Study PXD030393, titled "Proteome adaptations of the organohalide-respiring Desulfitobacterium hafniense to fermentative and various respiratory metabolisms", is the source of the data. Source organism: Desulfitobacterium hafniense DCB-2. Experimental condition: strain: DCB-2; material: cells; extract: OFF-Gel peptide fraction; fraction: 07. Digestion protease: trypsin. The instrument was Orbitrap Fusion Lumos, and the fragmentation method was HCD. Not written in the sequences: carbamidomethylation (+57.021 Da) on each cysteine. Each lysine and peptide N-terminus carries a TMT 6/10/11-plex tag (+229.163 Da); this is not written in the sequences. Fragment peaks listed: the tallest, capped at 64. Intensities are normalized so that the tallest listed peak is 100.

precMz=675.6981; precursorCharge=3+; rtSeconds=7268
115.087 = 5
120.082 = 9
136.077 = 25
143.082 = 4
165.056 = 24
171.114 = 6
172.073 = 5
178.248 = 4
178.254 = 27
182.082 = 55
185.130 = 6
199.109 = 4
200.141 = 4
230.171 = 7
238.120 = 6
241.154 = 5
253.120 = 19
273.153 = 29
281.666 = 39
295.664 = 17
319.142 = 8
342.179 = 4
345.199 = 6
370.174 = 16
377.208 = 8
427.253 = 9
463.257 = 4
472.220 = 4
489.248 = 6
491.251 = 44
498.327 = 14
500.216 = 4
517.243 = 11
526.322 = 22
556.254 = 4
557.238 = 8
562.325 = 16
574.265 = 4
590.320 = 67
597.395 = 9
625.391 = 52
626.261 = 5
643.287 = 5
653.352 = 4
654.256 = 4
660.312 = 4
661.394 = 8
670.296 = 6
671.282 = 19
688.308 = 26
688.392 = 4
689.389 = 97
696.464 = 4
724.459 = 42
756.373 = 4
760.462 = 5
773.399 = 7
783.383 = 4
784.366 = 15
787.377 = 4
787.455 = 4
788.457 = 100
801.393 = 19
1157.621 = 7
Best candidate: M(+15.99)NVVVPTGNFGNILAAY
Reliability: 0.99
Also possible: none in contention
Precursor mass error: +6.0 ppm
From protein: Threonine synthase (Dhaf_3053, B8G015)
Organism: Desulfitobacterium hafniense
Neutral mass: 2024.072 Da
Specificity: one end was not made by the enzyme
Order not shown by the fragments: P6-N9, F10-A15
Assigned peaks:
182.082 y1
253.120 y2
377.208 b1
491.251 b2
590.320 b3
689.389 b4
788.457 b5
1157.621 b9
427.253 b2-CH4SO
526.322 b3-CH4SO
625.391 b4-CH4SO
724.459 b5-CH4SO
463.257 a2
562.325 a3
661.394 a4
760.462 a5
115.087 AA-CO internal
143.082 AA internal
171.114 PT-CO internal
172.073 GN internal
185.130 LA internal
199.109 PT internal
319.142 GNF internal
370.174 PTGN internal
517.243 PTGNF internal
574.265 PTGNFG internal
120.082 F immonium
136.077 Y immonium
230.171 whole tag